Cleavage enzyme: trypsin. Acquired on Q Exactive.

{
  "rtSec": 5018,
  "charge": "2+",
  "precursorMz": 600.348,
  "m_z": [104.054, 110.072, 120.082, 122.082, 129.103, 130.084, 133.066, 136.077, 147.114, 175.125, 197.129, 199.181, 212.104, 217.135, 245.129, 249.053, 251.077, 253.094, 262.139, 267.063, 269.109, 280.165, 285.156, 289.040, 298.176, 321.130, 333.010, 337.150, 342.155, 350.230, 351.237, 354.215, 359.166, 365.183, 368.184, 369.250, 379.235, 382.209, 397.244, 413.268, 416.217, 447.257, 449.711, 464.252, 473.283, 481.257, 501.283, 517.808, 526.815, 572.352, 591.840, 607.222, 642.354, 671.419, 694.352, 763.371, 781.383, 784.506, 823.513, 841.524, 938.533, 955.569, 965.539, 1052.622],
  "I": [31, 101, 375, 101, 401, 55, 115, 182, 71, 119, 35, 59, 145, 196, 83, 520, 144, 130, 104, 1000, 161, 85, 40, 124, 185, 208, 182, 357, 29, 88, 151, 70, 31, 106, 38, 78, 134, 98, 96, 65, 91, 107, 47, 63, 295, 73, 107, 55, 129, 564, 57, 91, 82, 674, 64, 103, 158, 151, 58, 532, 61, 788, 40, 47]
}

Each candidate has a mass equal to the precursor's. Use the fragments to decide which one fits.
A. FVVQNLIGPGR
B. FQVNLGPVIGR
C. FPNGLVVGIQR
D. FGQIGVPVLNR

FPNGLVVGIQR, listed as C. b and y ions that find a matching peak: 2 for A, 2 for B, 9 for C and 2 for D.

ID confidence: almost certain, 99%
Assigned peaks:
120.082  Imm-F
217.135  a(2)
245.129  b(2)
285.156  int NGL
369.250  int GLVV
382.209  int PNGL
473.283  y(4)
526.815  y(10)²⁺
572.352  y(5)
591.840  prec-NH3²⁺
671.419  y(6)
784.506  y(7)
841.524  y(8)
955.569  y(9)
1052.622  y(10)